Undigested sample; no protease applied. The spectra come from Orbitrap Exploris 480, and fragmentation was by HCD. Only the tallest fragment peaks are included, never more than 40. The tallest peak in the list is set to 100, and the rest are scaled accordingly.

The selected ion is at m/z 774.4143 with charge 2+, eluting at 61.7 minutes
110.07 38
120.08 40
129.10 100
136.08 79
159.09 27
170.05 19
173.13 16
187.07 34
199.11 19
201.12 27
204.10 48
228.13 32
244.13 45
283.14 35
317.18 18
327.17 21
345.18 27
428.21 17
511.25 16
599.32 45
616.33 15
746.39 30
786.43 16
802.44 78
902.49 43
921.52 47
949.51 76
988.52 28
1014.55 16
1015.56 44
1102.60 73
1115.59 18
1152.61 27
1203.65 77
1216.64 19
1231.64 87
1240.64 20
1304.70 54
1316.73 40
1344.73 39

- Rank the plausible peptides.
  SGVTTSLRFPGQLNA
ID confidence: 99%

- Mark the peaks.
  120.08 -> imm. F, 173.13 -> int. VT-CO, 187.07 -> y2-NH3, 201.12 -> int. VT, 204.10 -> y2, 228.13 -> int. LN, 244.13 -> b3, 283.14 -> int. PGQ, 317.18 -> y3, 327.17 -> b4-H2O, 345.18 -> b4, 428.21 -> b5-H2O, 599.32 -> y6, 616.33 -> b12++, 746.39 -> y7, 802.44 -> b8, 902.49 -> y8, 921.52 -> a9, 949.51 -> b9, 1015.56 -> y9, 1102.60 -> y10, 1203.65 -> y11, 1231.64 -> b12, 1304.70 -> y12, 1316.73 -> a13, 1344.73 -> b13

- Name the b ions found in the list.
  b3, b4, b8, b9, b12 and b13.

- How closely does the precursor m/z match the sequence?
  Calc. m/z 774.4125, error +2.4 ppm.

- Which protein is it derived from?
  Tubulin beta-3 chain (TUBB3, Q13509, Homo sapiens), residues 234 to 248; the same sequence is also encoded elsewhere (other genes: 1).

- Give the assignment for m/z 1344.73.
  The ion at m/z 1344.73 is b13, corresponding to the first 13 residues (SGVTTSLRFPGQL), charge 1+.